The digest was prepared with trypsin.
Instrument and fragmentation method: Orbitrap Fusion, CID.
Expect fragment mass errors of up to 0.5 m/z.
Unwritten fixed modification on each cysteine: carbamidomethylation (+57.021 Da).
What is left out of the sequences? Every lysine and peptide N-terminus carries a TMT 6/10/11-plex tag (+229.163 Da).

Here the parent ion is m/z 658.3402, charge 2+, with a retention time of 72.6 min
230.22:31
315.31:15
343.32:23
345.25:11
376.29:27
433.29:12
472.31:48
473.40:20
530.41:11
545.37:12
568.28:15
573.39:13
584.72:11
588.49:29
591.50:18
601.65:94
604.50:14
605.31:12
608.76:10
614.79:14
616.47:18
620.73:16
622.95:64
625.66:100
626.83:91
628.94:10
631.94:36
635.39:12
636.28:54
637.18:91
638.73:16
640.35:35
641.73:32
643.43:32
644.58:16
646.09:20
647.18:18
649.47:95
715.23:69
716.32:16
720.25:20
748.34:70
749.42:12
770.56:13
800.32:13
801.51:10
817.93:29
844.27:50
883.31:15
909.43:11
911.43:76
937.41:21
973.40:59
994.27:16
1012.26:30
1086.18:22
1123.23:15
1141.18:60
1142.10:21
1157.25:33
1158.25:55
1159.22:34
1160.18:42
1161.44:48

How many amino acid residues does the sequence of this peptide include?
8 residues long.

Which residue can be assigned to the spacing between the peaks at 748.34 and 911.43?
The separation is 163.09, consistent with tyrosine (Y) at residue mass 163.06.

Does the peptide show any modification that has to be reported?
None.

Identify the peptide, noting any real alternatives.
LEEFYTER
Certainty: 0.99

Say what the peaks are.
568.28  y4
715.23  y5
844.27  y6
973.40  y7
343.32  b1
472.31  b2
748.34  b4
911.43  b5
1012.26  b6
315.31  a1
573.39  a3
649.47  parent-18^2+
473.40  b2 13C
716.32  y5 13C
749.42  b4 13C

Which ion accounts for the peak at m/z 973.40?
At m/z 973.40 the ion is y7, which denotes the last 7 residues (EEFYTER), charge 1+.

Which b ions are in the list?
b1, b2, b4, b5 and b6.

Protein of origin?
Dedicator of cytokinesis protein 6 (DOCK6, Q96HP0), residues 1786 to 1793.